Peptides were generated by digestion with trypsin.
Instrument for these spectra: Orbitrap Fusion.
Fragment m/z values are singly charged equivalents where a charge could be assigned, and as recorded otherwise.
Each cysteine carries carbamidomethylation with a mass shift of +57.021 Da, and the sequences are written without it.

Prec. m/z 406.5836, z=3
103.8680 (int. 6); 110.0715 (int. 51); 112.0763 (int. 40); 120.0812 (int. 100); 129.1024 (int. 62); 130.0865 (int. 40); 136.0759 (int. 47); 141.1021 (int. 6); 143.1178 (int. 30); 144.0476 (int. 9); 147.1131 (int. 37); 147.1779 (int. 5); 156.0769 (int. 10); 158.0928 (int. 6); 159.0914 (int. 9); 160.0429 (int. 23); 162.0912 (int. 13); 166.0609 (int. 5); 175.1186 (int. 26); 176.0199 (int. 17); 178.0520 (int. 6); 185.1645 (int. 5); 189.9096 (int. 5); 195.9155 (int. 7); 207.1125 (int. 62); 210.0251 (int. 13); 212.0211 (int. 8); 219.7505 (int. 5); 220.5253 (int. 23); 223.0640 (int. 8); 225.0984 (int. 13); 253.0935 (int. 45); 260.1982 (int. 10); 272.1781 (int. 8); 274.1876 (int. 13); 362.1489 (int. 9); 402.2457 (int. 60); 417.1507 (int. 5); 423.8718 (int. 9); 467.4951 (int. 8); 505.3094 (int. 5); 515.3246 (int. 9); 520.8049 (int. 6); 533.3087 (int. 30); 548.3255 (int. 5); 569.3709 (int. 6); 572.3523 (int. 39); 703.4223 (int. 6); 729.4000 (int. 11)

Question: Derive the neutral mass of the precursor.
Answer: Neutral mass = 3 × (m/z − 1.00728) = 1216.729 Da.

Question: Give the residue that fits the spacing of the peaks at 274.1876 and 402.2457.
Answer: The gap equals 128.0581 and corresponds to glutamine (Q), which has a residue mass of 128.0586.

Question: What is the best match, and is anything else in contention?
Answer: KYLAGLGIQVR (prob. 99%)

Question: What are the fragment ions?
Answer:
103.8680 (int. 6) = ?; 110.0715 (int. 51) = ?; 112.0763 (int. 40) = ?; 120.0812 (int. 100) = ?; 129.1024 (int. 62) = ?; 130.0865 (int. 40) = ?; 136.0759 (int. 47) = imm Y; 141.1021 (int. 6) = ?; 143.1178 (int. 30) = ?; 144.0476 (int. 9) = ?; 147.1131 (int. 37) = ?; 147.1779 (int. 5) = ?; 156.0769 (int. 10) = ?; 158.0928 (int. 6) = y1-17; 159.0914 (int. 9) = ?; 160.0429 (int. 23) = ?; 162.0912 (int. 13) = ?; 166.0609 (int. 5) = ?; 175.1186 (int. 26) = y1; 176.0199 (int. 17) = ?; 178.0520 (int. 6) = ?; 185.1645 (int. 5) = ?; 189.9096 (int. 5) = ?; 195.9155 (int. 7) = ?; 207.1125 (int. 62) = ?; 210.0251 (int. 13) = ?; 212.0211 (int. 8) = ?; 219.7505 (int. 5) = ?; 220.5253 (int. 23) = ?; 223.0640 (int. 8) = ?; 225.0984 (int. 13) = ?; 253.0935 (int. 45) = ?; 260.1982 (int. 10) = ?; 272.1781 (int. 8) = ?; 274.1876 (int. 13) = y2; 362.1489 (int. 9) = ?; 402.2457 (int. 60) = y3; 417.1507 (int. 5) = ?; 423.8718 (int. 9) = ?; 467.4951 (int. 8) = ?; 505.3094 (int. 5) = ?; 515.3246 (int. 9) = ?; 520.8049 (int. 6) = ?; 533.3087 (int. 30) = b5; 548.3255 (int. 5) = ?; 569.3709 (int. 6) = ?; 572.3523 (int. 39) = y5; 703.4223 (int. 6) = ?; 729.4000 (int. 11) = ?

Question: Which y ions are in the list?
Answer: y1, y2, y3 and y5.

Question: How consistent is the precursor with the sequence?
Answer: Calculation gives m/z 406.5837, hence an error of -0.2 ppm.